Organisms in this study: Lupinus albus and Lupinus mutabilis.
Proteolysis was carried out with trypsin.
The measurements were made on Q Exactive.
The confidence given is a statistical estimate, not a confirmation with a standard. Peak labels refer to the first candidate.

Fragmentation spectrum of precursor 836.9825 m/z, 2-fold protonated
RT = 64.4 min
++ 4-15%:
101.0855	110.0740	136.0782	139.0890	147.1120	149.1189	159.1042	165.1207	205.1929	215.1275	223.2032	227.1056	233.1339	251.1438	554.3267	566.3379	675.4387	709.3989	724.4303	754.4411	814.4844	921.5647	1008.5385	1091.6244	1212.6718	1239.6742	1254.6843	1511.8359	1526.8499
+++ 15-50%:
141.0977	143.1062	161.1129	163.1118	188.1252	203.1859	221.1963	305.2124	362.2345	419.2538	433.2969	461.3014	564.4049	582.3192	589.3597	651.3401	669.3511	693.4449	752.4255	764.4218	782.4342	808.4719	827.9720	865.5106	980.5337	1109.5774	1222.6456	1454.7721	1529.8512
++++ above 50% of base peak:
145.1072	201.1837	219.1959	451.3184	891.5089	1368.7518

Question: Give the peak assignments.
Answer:
| m/z | ion |
|---|---|
| 451.32 | y1 |
| 564.40 | y2 |
| 693.44 | y3 |
| 808.47 | y4 |
| 921.56 | y5 |
| 1212.67 | y7 |
| 362.23 | b1 |
| 461.30 | b2 |
| 589.36 | b3 |
| 752.43 | b4 |
| 865.51 | b5 |
| 980.53 | b6 |
| 1109.58 | b7 |
| 1222.65 | b8 |
| 675.44 | y3-H2O |
| 724.43 | a4 |
| 136.08 | Y immonium |
| 305.21 | whole tag |

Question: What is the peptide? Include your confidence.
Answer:
1. [iTRAQ8plex]-GVQYLN[Deamidated]EIK[iTRAQ8plex]: 0.90

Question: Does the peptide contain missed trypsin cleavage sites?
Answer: Zero missed sites.

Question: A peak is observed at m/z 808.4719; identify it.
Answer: The peak at m/z 808.4719 belongs to y4, i.e. the last 4 residues (NEIK), charge 1+.